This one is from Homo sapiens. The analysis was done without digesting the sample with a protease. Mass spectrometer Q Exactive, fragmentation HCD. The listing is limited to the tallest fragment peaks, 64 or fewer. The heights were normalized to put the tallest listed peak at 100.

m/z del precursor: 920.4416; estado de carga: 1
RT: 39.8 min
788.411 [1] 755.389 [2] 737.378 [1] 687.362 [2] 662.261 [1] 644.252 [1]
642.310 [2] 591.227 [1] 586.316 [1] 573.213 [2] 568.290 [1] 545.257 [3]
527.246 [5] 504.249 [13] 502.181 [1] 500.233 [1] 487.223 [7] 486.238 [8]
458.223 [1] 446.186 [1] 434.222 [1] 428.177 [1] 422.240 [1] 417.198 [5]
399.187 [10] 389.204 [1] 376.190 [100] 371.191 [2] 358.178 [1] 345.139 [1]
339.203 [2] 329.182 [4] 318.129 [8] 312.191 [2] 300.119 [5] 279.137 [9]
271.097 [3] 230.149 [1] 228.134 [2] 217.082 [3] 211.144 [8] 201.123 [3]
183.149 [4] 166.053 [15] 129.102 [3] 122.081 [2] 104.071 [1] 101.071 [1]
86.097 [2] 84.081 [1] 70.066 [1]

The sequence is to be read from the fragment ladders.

Precursor at m/z 920.4416 and 1+, hence neutral mass 919.434 Da.

The y series is read from the C-terminus and starts from water plus a proton (19.018):
y1 166.053: +147.035 = M(+15.99)
y2 279.137: +113.084 = L/I
y3 376.190: +97.053 = P
y4 504.249: +128.059 = Q
Spacing between the final y ion and MH+: 416.19 = an unresolved gap

b-ion ladder, read starting at the N-terminus, from a single proton (1.007):
b2 217.082: +216.075 = a gap (could be C + L/I, or D + T, or E + S, in either order)
b3 318.129: +101.047 = T
b4 417.198: +99.069 = V
b5 545.257: +128.059 = Q
b6 642.310: +97.053 = P
b7 755.389: +113.079 = L/I
From the last b ion to the whole peptide (MH+ - H2O): 147.04 = M(+15.99)

The steps fix [216.075]TVQPLM[Oxidation], where a mass stands for residues that they leave open. Read L as L or I.

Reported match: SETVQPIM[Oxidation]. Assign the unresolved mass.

216.075: SE, 216.075 by calculation
Calculated mass 919.432 Da; observed 919.434 Da.

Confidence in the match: almost certain
Annotation: y3 = 376.190; y1 = 166.053; y4 = 504.249; b4-H2O = 399.187; y2 = 279.137; internal PI = 211.144; b3 = 318.129; y4-H2O = 486.238; y4-NH3 = 487.223; b5-H2O = 527.246; b4 = 417.198; internal PI-CO = 183.149; internal TVQ = 329.182; b2 = 217.082; internal TV = 201.123; b5 = 545.257; y3-CH4SO = 312.191; internal QPI = 339.203; b7 = 755.389; b6 = 642.310; imm. L/I = 86.097; internal VQ = 228.134; imm. P = 70.066; imm. Q = 101.071; a4 = 389.204; y3-H2O = 358.178; b7-H2O = 737.378
Likely also present: GEIGTKTTL (1+), giving b5 = 458.223; b6 = 586.316; b7 = 687.362; b8 = 788.411